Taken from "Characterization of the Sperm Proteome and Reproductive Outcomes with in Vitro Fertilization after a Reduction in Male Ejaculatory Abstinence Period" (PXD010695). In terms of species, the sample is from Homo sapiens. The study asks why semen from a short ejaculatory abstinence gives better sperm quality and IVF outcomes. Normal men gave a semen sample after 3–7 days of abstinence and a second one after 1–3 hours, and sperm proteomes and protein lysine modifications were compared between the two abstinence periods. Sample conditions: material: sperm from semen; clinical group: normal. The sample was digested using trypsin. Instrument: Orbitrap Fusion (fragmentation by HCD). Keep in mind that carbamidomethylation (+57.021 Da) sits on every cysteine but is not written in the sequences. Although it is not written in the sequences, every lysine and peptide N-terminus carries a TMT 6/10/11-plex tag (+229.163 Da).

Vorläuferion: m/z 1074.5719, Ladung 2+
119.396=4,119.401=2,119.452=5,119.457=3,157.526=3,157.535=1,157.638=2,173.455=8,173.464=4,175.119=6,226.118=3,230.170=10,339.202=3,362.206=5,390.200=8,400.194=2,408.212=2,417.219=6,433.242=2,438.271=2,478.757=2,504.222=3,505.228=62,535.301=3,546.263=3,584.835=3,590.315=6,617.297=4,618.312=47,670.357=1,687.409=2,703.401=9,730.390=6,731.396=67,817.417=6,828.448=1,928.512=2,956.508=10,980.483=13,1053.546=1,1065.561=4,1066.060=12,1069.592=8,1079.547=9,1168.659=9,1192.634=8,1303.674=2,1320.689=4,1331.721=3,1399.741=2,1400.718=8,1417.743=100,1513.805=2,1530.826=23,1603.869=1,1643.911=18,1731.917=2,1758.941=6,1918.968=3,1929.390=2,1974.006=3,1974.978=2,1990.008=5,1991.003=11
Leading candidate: CDILPQLVYSLAEQNR (confidence 99%)
Chemical formula: C91[13C]4H155N24[15N]O29S; Calculated monoisotopic mass: 2147.1248 Da; Backbone bonds with an ion: 14 of 15; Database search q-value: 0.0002; Source protein: Sperm-associated antigen 6 (SPAG6, O75602); Protein's organism: Homo sapiens; Neutral mass: 2147.129 Da
Peak labels:
119.396=4 ?,119.401=2 ?,119.452=5 ?,119.457=3 ?,157.526=3 ?,157.535=1 ?,157.638=2 ?,173.455=8 ?,173.464=4 ?,175.119=6 y1,226.118=3 internal PQ,230.170=10 tag ion,339.202=3 internal LPQ,362.206=5 a1,390.200=8 b1,400.194=2 y3-NH3,408.212=2 ?,417.219=6 y3,433.242=2 ?,438.271=2 internal PQLV,478.757=2 ?,504.222=3 ?,505.228=62 b2,535.301=3 ?,546.263=3 y4,584.835=3 ?,590.315=6 a3,617.297=4 y5,618.312=47 b3,670.357=1 ?,687.409=2 ?,703.401=9 a4,730.390=6 y6,731.396=67 b4,817.417=6 y7,828.448=1 b5,928.512=2 a6,956.508=10 b6,980.483=13 y8,1053.546=1 ?,1065.561=4 parent-H2O^2+,1066.060=12 parent-NH3^2+,1069.592=8 b7,1079.547=9 y9,1168.659=9 b8,1192.634=8 y10,1303.674=2 y11-NH3,1320.689=4 y11,1331.721=3 b9,1399.741=2 y12-H2O,1400.718=8 ?,1417.743=100 y12,1513.805=2 ?,1530.826=23 y13,1603.869=1 ?,1643.911=18 y14,1731.917=2 b13,1758.941=6 y15,1918.968=3 ?,1929.390=2 ?,1974.006=3 b15,1974.978=2 ?,1990.008=5 ?,1991.003=11 ?